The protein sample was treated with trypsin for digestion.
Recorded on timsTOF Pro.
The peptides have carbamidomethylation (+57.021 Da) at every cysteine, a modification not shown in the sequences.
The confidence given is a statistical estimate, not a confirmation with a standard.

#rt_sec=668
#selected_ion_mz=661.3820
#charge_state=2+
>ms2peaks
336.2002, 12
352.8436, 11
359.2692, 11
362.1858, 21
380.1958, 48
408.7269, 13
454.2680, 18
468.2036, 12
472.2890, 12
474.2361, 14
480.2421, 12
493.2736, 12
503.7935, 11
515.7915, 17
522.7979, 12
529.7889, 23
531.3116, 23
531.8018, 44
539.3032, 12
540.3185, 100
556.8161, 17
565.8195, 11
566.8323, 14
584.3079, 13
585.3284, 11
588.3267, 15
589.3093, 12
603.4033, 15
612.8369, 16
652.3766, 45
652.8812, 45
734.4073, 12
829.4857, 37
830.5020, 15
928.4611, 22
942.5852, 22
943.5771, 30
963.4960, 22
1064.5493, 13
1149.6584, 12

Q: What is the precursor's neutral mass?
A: Neutral mass: 1320.749 Da; formula: (m/z − 1.00728) × 2.

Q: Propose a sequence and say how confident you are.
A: ELHLNNNKLVK (prob. 0.99)

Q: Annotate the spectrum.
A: 359.2692 y3 | 829.4857 y7 | 942.5852 y8 | 540.3185 y9²⁺ | 380.1958 b3 | 493.2736 b4 | 963.4960 b8 | 588.3267 b10²⁺ | 531.8018 y9-NH3²⁺ | 362.1858 b3-H2O | 589.3093 b5-H2O | 529.7889 b9-H2O²⁺ | 652.3766 parent-H2O²⁺ | 652.8812 parent-NH3²⁺